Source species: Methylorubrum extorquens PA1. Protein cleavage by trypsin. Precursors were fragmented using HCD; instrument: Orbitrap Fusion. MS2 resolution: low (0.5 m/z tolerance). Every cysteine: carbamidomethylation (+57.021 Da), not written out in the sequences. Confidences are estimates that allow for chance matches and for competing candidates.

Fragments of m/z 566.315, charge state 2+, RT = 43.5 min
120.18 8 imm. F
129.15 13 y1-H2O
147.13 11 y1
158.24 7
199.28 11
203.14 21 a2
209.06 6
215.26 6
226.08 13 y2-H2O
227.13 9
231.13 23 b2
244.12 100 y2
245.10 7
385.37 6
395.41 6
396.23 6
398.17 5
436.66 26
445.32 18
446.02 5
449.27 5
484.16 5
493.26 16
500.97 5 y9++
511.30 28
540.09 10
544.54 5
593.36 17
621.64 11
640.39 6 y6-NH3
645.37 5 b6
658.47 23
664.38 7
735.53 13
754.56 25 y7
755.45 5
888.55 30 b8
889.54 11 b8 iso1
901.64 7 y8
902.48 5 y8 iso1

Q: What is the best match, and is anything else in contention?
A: MVFPGIKDPK, probability 99%

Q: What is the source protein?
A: C-type cytochrome (cycA, A0A1S1P5L5), residues 98 to 107.

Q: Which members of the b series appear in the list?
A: b2, b6 and b8.